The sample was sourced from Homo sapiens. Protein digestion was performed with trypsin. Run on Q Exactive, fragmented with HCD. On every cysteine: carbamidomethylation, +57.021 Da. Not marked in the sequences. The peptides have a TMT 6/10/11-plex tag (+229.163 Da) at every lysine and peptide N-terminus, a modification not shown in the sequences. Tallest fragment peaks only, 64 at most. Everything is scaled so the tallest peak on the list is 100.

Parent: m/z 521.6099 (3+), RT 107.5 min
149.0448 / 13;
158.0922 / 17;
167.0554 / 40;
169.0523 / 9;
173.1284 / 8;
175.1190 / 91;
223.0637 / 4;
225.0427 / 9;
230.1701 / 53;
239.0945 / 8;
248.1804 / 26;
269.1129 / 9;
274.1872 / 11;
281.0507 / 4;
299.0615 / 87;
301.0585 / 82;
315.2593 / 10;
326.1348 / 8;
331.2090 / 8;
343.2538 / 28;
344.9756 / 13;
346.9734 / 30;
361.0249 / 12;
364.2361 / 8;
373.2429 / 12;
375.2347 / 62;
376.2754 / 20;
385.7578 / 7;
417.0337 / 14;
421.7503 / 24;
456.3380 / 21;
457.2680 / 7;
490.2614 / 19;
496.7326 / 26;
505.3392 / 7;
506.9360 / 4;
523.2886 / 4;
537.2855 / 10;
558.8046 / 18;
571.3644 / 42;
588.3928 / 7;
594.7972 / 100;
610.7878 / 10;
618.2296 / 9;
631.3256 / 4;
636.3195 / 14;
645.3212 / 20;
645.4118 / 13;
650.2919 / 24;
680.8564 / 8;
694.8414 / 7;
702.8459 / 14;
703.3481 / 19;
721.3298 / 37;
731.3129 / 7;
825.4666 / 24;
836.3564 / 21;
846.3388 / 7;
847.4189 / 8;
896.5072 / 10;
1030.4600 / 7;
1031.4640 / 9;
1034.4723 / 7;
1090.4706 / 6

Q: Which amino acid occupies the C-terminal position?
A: Residue: arginine (R).

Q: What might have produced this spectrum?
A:
#1 LLDRDACDTVR, 99%

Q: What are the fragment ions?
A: 158.09 is y1-NH3 | 175.12 is y1 | 230.17 is tag ion | 274.19 is y2 | 315.26 is a1 | 343.25 is b1 | 364.24 is b4++ | 375.23 is y3 | 421.75 is b5++ | 456.34 is b2 | 457.27 is b6++ | 490.26 is y4 | 496.73 is y8++ | 537.29 is b7++ | 571.36 is b3 | 594.80 is b8++ | 610.79 is y10++ | 636.32 is b9-H2O++ | 645.32 is b9++ | 650.29 is y5 | 721.33 is y6 | 825.47 is b5-NH3 | 836.36 is y7 | 896.51 is b6-NH3

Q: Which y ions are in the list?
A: y1, y2, y3, y4, y5, y6, y7, y8 and y10.

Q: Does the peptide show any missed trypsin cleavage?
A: 1, on the C-terminal side of R4.